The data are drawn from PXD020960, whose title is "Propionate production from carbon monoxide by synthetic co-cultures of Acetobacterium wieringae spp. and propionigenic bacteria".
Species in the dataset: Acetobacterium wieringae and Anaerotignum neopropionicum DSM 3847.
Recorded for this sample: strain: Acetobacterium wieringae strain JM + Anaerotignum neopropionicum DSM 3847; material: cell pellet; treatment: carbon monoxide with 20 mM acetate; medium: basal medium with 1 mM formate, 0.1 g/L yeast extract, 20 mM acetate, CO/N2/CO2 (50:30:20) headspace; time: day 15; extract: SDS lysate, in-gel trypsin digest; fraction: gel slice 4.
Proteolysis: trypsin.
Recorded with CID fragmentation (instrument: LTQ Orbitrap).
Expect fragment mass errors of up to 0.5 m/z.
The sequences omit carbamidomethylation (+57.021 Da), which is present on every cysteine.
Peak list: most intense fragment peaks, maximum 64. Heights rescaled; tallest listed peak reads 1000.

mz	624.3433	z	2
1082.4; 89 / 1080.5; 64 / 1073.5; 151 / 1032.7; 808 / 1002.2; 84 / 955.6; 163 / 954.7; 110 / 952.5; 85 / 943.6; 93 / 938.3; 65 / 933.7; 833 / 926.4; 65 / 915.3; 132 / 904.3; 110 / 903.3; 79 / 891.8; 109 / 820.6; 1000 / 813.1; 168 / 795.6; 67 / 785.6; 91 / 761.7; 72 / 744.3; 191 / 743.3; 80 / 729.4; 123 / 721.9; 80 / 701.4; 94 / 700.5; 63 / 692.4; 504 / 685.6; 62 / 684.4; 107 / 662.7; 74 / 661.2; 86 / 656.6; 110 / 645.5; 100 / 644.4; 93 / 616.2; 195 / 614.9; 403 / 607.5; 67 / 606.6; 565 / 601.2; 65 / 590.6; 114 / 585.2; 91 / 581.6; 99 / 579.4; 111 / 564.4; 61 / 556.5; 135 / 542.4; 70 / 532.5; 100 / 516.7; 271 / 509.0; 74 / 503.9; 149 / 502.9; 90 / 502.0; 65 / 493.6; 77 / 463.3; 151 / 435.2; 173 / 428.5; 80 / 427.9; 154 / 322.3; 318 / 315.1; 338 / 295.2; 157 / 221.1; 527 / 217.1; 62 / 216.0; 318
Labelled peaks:
- 216.0: b2
- 315.1: b3
- 322.3: y2
- 435.2: y3
- 516.7: y8++
- 564.4: y4
- 614.9: precursor-H2O++
- 684.4: b6
- 685.6: b6 13C
- 692.4: y5
- 820.6: y6
- 926.4: b8
- 933.7: y7
- 1032.7: y8
- 1073.5: b9
Candidate: SQVLQQELFR (almost certain, 99%)
Mods: none; Calculated monoisotopic mass: 1246.6670 Da; Matched intensity: 48%; Cleavages seen: 8 of 9; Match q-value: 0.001; Protein: Acyl-CoA dehydrogenase (acdA_1, A0A136WBL6); Protein positions: 8-17; Species: Anaerotignum neopropionicum; Observed mass: 1246.672 Da